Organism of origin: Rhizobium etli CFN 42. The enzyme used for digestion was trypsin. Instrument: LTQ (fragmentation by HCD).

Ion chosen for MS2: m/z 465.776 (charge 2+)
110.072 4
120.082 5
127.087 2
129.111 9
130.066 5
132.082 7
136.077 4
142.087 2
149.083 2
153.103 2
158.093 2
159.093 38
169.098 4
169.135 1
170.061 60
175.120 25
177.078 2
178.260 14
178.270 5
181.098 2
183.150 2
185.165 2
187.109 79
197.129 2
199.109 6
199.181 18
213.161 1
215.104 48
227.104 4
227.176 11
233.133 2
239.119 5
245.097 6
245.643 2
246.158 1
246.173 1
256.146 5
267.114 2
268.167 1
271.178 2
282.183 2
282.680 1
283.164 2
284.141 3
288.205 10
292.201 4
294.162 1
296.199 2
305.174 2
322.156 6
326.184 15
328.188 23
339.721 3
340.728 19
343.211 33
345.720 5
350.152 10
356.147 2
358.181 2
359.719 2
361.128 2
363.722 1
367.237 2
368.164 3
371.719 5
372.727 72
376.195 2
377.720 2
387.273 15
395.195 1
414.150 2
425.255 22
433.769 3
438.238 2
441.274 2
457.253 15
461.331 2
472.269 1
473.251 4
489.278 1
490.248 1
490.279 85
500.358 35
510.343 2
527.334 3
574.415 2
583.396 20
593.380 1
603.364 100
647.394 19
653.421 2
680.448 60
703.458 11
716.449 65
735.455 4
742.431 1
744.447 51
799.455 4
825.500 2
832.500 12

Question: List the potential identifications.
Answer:
1. DVILFPAR, 0.99

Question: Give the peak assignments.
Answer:
Imm-F 120.082
y1-NH3 158.093
int(PA) 169.098
y1 175.120
int(VI-CO) 185.165
a2 187.109
int(IL-CO) 199.181
int(VI) 213.161
b2 215.104
int(IL) 227.176
y4^2 245.643
y2 246.158
y3-NH3 326.184
b3 328.188
y3 343.211
b4 441.274
y4-H2O 472.269
y4-NH3 473.251
y4 490.279
y5 603.364
y6 716.449

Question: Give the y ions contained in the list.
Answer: y1, y2, y3, y4, y5 and y6.

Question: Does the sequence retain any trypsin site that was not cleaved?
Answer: No site was missed.

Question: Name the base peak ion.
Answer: Peak at m/z 603.364, assigned y5: the last 5 residues (LFPAR), charge 1+.

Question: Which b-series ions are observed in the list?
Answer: b2, b3 and b4.